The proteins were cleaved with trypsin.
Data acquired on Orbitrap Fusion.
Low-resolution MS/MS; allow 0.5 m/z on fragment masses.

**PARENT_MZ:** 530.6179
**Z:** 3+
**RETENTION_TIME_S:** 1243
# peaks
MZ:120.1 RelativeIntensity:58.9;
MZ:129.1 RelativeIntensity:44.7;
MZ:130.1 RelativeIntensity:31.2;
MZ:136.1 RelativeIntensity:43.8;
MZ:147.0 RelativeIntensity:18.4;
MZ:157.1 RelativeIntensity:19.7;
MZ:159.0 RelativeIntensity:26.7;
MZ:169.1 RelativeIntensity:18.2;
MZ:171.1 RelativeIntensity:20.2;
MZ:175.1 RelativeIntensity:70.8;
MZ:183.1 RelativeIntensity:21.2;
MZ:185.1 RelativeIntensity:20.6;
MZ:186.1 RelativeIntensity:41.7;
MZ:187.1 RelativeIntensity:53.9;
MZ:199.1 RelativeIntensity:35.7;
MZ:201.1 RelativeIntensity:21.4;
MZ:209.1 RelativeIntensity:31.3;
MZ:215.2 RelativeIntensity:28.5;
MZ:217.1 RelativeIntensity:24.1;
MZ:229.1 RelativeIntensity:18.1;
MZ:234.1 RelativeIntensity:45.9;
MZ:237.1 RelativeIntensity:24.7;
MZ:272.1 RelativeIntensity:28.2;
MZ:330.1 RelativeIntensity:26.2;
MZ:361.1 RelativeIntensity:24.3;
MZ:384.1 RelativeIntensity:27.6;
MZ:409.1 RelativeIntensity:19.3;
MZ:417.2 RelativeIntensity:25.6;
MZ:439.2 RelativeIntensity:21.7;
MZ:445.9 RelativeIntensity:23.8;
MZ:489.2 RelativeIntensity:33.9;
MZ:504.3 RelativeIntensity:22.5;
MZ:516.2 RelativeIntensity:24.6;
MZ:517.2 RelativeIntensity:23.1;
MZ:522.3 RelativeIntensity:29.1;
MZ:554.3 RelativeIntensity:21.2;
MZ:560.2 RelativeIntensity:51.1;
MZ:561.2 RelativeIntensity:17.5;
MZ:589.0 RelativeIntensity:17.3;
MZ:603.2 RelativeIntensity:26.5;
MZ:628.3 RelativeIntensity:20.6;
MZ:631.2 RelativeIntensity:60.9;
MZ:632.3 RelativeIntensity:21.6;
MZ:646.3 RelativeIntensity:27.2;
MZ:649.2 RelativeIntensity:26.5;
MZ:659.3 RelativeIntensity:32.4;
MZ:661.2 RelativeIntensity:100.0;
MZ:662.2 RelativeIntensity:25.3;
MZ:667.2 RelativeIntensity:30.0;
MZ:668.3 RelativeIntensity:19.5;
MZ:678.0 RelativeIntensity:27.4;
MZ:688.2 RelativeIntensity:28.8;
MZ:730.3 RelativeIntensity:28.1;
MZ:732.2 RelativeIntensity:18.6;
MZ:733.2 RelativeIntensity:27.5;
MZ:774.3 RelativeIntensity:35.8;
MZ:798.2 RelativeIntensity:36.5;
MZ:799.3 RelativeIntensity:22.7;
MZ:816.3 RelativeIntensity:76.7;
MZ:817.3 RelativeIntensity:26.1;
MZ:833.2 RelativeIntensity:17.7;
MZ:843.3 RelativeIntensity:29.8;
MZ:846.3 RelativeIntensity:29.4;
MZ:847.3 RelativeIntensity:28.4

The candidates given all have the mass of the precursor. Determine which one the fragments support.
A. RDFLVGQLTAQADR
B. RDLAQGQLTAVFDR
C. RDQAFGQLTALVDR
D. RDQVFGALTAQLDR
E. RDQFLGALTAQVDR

Selected: A, RDFLVGQLTAQADR. Totals of matched b and y ions: 12 for A, 4 for B, 4 for C, 7 for D and 5 for E.

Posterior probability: 99%
Annotation:
175.1: y1+
361.1: y3+
489.2: y4+
560.2: y5+
661.2: y6+
774.3: y7+
631.2: b5+
688.2: b6+
816.3: b7+
409.1: b7++
129.1: a1+
603.2: a5+
120.1: imm(F)
561.2: y5+ isotope
632.3: b5+ isotope
662.2: y6+ isotope
817.3: b7+ isotope